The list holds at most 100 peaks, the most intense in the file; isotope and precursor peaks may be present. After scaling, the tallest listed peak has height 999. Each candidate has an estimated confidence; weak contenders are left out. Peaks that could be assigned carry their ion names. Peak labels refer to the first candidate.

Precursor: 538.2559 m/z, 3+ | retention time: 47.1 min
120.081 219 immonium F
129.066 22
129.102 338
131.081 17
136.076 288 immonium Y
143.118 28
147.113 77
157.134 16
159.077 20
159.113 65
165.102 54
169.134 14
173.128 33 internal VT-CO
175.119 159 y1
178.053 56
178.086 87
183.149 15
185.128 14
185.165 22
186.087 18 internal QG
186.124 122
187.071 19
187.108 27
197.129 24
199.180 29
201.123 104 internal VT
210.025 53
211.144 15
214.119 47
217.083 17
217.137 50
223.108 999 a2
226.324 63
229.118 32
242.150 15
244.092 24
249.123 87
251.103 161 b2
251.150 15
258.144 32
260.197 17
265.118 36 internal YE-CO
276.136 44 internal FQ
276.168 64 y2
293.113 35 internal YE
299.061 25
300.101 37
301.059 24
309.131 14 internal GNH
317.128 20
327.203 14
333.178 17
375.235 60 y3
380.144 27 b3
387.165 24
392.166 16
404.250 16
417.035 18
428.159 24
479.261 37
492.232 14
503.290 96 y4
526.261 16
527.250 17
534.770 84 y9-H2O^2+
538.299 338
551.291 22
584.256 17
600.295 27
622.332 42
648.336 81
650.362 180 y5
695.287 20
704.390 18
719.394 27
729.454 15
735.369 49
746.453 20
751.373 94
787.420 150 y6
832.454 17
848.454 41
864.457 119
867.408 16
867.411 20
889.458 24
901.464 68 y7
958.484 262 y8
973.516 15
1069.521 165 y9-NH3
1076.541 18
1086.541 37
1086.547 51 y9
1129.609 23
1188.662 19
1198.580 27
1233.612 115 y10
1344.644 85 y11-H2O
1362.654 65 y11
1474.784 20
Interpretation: SYEFQGNHFQVTR, firm
Bond coverage: 11 of 12; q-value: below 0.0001

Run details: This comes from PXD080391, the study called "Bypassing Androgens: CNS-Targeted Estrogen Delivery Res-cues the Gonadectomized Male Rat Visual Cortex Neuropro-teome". Sample: Rattus norvegicus. Proteins were proteolysed with trypsin. Spectrometer: Orbitrap Exploris 480.